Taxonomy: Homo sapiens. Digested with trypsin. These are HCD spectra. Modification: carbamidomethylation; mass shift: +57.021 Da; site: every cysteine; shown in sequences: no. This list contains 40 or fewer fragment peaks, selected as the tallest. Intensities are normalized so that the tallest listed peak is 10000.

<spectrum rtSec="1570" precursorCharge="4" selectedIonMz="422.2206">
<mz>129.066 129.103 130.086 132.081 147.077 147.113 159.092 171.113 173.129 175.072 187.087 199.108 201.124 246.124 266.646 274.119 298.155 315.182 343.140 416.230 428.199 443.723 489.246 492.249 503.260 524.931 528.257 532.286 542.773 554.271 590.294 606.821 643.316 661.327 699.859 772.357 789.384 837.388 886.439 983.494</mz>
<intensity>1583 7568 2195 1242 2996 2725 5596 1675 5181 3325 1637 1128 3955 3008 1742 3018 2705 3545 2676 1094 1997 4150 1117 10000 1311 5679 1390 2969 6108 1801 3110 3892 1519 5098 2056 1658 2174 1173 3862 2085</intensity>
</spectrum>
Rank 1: ISSWKTPPQENRDK
Confidence in the match: 0.99
Other possibilities: none
Formula: C73H116N22O24; Precursor error: +0.0 ppm; Backbone bonds with an ion: 11 of 13; Source protein: T-complex protein 10A homolog 1 (TCP10L, Q8TDR4); Position in protein: 175-188; Species: Homo sapiens; Neutral mass: 1684.853 Da; Order not fixed by the main ion series: N11-D13
Ion assignments:
y(1)-H2O: 129.103
y(1)-NH3: 130.086
internal-SS-CO: 147.077
y(1): 147.113
imm(W): 159.092
internal-TP-CO: 171.113
a(2): 173.129
internal-SS: 175.072
internal-TP: 199.108
b(2): 201.124
internal-SW-CO: 246.124
y(4)^2+: 266.646
internal-SW: 274.119
internal-WK: 315.182
internal-WKT: 416.230
y(7)^2+: 443.723
internal-SSWK: 489.246
y(8)^2+: 492.249
internal-SWKT: 503.260
y(13)^3+: 524.931
internal-QENR: 528.257
y(4): 532.286
y(9)^2+: 542.773
y(10)^2+: 606.821
y(5)-H2O: 643.316
y(5): 661.327
y(11)^2+: 699.859
y(6)-NH3: 772.357
y(6): 789.384
y(7): 886.439
y(8): 983.494